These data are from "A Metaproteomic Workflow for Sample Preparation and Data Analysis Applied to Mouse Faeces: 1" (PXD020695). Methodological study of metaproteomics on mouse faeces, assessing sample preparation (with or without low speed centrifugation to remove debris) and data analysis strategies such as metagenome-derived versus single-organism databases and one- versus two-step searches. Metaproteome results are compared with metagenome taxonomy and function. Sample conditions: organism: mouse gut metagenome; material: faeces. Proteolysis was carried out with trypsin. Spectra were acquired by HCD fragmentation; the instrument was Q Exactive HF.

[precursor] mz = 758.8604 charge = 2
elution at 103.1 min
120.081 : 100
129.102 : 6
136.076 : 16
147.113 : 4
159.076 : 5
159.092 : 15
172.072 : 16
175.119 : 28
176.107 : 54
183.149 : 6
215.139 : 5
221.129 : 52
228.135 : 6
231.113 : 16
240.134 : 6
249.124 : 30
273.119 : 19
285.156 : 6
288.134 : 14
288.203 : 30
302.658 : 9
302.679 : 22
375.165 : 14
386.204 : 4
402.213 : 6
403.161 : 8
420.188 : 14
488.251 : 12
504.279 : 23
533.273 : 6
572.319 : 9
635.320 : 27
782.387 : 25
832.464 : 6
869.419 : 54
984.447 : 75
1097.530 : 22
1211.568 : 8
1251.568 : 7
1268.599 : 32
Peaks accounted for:
- 175.119: y(1) +R
- 288.203: y(2) +L
- 504.279: y(4) +SE
- 635.320: y(5) +M
- 782.387: y(6) +F
- 869.419: y(7) +S
- 984.447: y(8) +D
- 1097.530: y(9) +L
- 1211.568: y(10) +N
- 1268.599: y(11) +G
- 249.124: b(2) +FT
- 420.188: b(4) +GN
- 533.273: b(5) +L
- 1251.568: y(11)-NH3
- 231.113: b(2)-H2O
- 288.134: b(3)-H2O
- 403.161: b(4)-NH3
- 221.129: a(2)
- 159.076: TG internal
- 172.072: GN internal
- 228.135: NL internal
- 273.119: TGN internal
- 285.156: GNL internal
- 386.204: TGNL internal
- 120.081: immonium F
Potential peptides:
1. FTGNLDSFMSELR (0.99)
PTMs: none
Precursor error: +2.3 ppm
Share of listed intensity explained: 77%
Cleavages seen: 10 of 12
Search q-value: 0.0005
Measured neutral mass: 1515.706 Da
Stretches of unproven order: F1-T2, S10-E11